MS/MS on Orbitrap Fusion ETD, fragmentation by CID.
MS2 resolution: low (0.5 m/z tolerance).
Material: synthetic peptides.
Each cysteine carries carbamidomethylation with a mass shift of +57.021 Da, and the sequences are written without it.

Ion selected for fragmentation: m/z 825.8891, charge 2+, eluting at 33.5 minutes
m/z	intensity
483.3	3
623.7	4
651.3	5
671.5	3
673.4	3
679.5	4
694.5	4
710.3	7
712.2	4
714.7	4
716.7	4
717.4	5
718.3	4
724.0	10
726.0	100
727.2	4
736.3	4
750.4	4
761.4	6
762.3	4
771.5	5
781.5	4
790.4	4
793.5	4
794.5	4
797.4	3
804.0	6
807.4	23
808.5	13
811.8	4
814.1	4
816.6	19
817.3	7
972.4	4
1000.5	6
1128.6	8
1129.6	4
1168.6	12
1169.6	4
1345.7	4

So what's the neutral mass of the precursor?
The calculation (m/z − 1.00728) × 2 returns 1649.764 Da.

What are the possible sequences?
AEPGQPVHALQGCTW
Conf.: 0.99
Runners-up: none

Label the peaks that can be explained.
651.3 -> y5 | 972.4 -> y8 | 1168.6 -> y10 | 726.0 -> y13^2 | 790.4 -> y14^2 | 483.3 -> b5 | 679.5 -> b7 | 1000.5 -> b10 | 1128.6 -> b11 | 1345.7 -> b13 | 724.0 -> b14^2 | 1129.6 -> b11+i | 1169.6 -> y10+i

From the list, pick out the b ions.
b5, b7, b10, b11, b13 and b14.

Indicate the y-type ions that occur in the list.
y5, y8, y10, y13 and y14.